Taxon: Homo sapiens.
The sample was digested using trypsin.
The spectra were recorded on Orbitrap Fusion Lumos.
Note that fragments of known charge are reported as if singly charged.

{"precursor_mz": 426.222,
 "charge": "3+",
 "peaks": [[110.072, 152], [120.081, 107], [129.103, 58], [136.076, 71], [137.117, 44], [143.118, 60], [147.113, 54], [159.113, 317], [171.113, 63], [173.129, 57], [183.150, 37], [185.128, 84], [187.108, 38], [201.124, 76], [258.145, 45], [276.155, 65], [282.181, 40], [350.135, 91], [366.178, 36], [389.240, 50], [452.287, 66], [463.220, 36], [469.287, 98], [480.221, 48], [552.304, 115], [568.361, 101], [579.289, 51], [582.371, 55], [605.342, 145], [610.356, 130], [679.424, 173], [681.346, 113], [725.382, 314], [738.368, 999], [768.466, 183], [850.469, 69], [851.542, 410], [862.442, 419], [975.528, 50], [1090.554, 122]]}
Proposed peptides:
#1 SVDIHDSIQPR(+10.01) (confidence 0.99)
Elemental formula: C47[13C]6H87N13[15N]4O19
Theoretical neutral mass: 1275.6447 Da
Protein match: Brefeldin A-inhibited guanine nucleotide-exchange protein 1 (ARFGEF1, Q9Y6D6)
Measured neutral mass: 1275.644 Da
Fragment matches:
110.072 → imm H
159.113 → a2
185.128 → y1
187.108 → b2
282.181 → y2
366.178 → DIH internal
610.356 → y5
725.382 → y6
862.442 → y7
975.528 → y8
1090.554 → y9